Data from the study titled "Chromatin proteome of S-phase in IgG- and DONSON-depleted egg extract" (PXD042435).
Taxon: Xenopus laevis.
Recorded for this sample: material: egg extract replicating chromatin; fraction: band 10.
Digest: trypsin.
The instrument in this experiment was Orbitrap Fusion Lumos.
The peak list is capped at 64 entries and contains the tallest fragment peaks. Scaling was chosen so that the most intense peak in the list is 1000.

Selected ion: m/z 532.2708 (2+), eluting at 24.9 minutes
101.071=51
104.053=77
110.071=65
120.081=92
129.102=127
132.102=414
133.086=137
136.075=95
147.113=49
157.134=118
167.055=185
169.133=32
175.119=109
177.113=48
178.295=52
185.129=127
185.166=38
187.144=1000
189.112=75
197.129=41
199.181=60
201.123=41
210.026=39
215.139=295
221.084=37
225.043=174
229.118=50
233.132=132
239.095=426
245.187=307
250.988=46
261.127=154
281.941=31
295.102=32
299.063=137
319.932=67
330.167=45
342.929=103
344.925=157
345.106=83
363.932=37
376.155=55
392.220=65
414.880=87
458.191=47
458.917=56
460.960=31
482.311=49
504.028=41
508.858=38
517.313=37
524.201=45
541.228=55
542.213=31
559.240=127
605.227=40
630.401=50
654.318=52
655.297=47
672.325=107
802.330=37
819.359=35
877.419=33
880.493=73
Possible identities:
1. TLDNDIM(ox)LI - 95%
Modifications: oxidation on M7
Molecular formula: C45H78N10O17S
Monoisotopic mass: 1062.5267 Da
Share of listed intensity explained: 50%
Backbone bonds with an ion: 6 of 8
Explained peaks:
m/z 104.05: Imm-M
m/z 132.10: y1
m/z 187.14: a2
m/z 197.13: b2-H2O
m/z 201.12: internal LD-CO
m/z 215.14: b2
m/z 229.12: internal LD
m/z 233.13: internal IM(ox)-CO
m/z 245.19: y2
m/z 261.13: internal IM(ox)
m/z 330.17: b3
m/z 345.11: internal DND
m/z 376.16: internal DIM(ox)
m/z 392.22: y3
m/z 458.19: internal LDND
m/z 541.23: b5-H2O
m/z 542.21: b5-NH3
m/z 559.24: b5
m/z 654.32: b6-H2O
m/z 655.30: b6-NH3
m/z 672.33: b6
m/z 802.33: b7-NH3
m/z 819.36: b7